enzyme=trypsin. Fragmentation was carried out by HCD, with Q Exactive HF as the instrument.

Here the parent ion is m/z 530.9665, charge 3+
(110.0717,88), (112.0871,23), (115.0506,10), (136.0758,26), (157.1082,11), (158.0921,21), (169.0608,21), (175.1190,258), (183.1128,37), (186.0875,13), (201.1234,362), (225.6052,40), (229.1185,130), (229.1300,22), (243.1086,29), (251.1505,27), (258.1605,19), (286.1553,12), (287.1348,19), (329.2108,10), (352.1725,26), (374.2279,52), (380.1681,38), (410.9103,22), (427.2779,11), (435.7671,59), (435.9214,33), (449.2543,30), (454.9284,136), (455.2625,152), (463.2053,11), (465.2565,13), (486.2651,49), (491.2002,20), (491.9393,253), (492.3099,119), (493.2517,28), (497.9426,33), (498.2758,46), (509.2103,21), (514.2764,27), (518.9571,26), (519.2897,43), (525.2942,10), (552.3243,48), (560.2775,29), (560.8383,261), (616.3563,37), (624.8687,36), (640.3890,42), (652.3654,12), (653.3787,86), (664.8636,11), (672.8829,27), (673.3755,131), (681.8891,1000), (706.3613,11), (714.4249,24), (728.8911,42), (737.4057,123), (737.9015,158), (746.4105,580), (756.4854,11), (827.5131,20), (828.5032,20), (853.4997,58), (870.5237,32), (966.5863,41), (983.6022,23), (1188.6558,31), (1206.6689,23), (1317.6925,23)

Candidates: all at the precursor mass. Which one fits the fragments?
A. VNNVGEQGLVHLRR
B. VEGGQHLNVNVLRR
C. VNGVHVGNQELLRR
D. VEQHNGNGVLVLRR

B. Matching b and y ions: 2 for A, 13 for B, 2 for C and 6 for D.

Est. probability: 99%
Matched peaks: y12(2+) at 681.89 | y13(2+) at 746.41 | a2 at 201.12 | y9(2+) at 560.84 | y1 at 175.12 | y13-NH3(2+) at 737.90 | y12(3+) M+1 at 455.26 | y12(3+) at 454.93 | y12-NH3(2+) at 673.38 | b2 at 229.12 | y13-H2O(2+) at 737.41 | y8(2+) at 492.31 | imm H at 110.07 | y11(2+) at 653.38 | y7(2+) at 435.77 | y7-NH3 at 853.50 | y9-NH3(2+) at 552.32 | y13(3+) M+1 at 498.28 | y5-NH3 at 640.39 | y8-NH3 at 966.59 | internal-GGQH at 380.17 | y10-NH3(2+) at 616.36 | y10(2+) at 624.87 | y11(3+) at 435.92 | y13(3+) at 497.94 | y7 at 870.52 | internal-GGQ at 243.11 | internal-QHLN at 493.25 | internal-HL at 251.15 | imm R-NH3 at 112.09 | y8 at 983.60 | y1-NH3 at 158.09 | internal-GQ at 186.09 | y1-H2O at 157.11 | y6 at 756.49 | y3-NH3 at 427.28 | y5(2+) at 329.21 | internal-GG at 115.05 | prec-NH3(3+) at 525.29